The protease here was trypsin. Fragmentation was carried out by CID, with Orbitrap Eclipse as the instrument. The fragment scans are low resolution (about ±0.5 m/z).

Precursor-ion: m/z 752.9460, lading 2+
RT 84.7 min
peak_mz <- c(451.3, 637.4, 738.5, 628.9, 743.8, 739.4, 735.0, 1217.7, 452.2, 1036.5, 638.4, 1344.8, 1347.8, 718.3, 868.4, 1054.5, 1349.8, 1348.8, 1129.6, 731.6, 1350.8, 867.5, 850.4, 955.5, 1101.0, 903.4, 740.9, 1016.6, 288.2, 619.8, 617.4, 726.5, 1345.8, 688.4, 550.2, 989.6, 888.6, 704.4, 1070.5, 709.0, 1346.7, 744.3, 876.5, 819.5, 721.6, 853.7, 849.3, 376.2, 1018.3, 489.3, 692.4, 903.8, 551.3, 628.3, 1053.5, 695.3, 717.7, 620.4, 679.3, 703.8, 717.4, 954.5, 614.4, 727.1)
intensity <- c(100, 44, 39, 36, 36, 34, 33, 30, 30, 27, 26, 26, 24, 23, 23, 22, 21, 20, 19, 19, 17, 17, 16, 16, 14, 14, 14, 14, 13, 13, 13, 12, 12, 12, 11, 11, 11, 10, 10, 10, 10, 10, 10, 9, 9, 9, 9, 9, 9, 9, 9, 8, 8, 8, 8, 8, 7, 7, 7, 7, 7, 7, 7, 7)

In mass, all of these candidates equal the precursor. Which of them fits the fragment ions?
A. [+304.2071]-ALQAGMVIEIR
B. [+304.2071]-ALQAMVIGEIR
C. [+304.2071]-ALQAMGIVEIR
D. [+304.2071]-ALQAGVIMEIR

[+304.2071]-ALQAMGIVEIR, choice C.

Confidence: confident, 99%
Assignments: parent-H2O 2+ 743.8, b_9 1217.7, y_10 1129.6, y_9 1016.6, y_2 288.2, b_3 617.4, b_4 688.4, b_7 989.6, y_8 888.6, b_8-H2O 1070.5, b_6 876.5, b_5 819.5, b_1 376.2, b_2 489.3